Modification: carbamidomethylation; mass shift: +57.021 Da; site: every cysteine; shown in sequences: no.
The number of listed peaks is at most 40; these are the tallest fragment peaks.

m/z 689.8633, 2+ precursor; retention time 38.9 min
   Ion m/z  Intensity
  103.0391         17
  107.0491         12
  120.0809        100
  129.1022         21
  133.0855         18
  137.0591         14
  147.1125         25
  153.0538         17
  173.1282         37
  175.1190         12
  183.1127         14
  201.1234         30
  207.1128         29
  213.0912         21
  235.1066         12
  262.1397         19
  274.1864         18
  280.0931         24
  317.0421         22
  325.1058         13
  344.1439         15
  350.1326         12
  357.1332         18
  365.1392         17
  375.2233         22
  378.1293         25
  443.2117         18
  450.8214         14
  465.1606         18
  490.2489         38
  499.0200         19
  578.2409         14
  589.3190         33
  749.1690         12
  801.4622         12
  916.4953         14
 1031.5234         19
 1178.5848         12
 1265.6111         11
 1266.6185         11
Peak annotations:
* 120.0809 = imm F
* 129.1022 = y1-18
* 147.1125 = y1
* 173.1282 = a2
* 183.1127 = b2-18
* 201.1234 = b2
* 207.1128 = SF-28 internal
* 235.1066 = SF internal
* 262.1397 = y2
* 344.1439 = DDI internal
* 350.1326 = SFD internal
* 375.2233 = y3
* 378.1293 = FDD internal
* 443.2117 = DDIV internal
* 465.1606 = SFDD internal
* 490.2489 = y4
* 578.2409 = b5
* 589.3190 = y5
* 801.4622 = y7
* 916.4953 = y8
* 1031.5234 = y9
* 1178.5848 = y10
* 1265.6111 = y11
* 1266.6185 = y11 13C
Suggested sequence: ISFDDIVVDLDK
Confidence in the match: good
Monoisotopic mass: 1377.7028 Da
Explained intensity: 68%
Backbone bonds with an ion: 10 of 11
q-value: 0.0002
Source protein: Nucleoporin NUP313, putative (PF3D7_1446500, Q8IL08)
Location: 1938-1949

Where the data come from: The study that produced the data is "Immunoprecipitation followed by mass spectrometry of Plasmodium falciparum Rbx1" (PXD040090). Species: Plasmodium falciparum 3D7. Sample conditions: treatment: Myc-Trap immunoprecipitation; extract: anti-Myc immunoprecipitate eluate. Proteins were cut into peptides with trypsin. The measurements used Q Exactive HF as the mass spectrometer and HCD for fragmentation.